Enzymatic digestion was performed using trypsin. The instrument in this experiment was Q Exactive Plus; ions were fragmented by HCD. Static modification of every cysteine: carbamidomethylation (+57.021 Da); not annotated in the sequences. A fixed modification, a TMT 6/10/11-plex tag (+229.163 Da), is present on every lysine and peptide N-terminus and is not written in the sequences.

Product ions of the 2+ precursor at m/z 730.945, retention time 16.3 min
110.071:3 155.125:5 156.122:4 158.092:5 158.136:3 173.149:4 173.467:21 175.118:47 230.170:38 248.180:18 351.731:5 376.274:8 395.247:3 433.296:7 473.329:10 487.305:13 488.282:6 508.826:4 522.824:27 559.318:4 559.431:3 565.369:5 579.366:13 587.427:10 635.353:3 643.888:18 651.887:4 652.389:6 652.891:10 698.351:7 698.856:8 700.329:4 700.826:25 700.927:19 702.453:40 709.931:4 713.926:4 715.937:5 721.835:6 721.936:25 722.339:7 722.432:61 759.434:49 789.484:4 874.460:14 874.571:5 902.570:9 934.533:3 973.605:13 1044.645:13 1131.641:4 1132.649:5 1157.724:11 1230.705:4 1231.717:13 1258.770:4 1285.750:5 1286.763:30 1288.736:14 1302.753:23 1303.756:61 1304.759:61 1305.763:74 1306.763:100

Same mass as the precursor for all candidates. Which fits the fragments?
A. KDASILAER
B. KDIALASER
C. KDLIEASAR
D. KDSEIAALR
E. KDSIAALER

E, KDSIAALER.

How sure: high, 99%
Marked peaks: 175.12 = y(1), 488.28 = y(4), 559.32 = y(5), 759.43 = y(7), 874.46 = y(8), 587.43 = b(1), 702.45 = b(2), 789.48 = b(3), 902.57 = b(4), 973.61 = b(5), 487.31 = b(5)^2, 1044.65 = b(6), 522.82 = b(6)^2, 1157.72 = b(7), 579.37 = b(7)^2, 1286.76 = b(8), 643.89 = b(8)^2, 158.09 = y(1)-NH3, 559.43 = a(1), 874.57 = a(4), 1258.77 = a(8), 721.94 = precursor-H2O^2, 722.43 = precursor-NH3^2, 230.17 = tag ion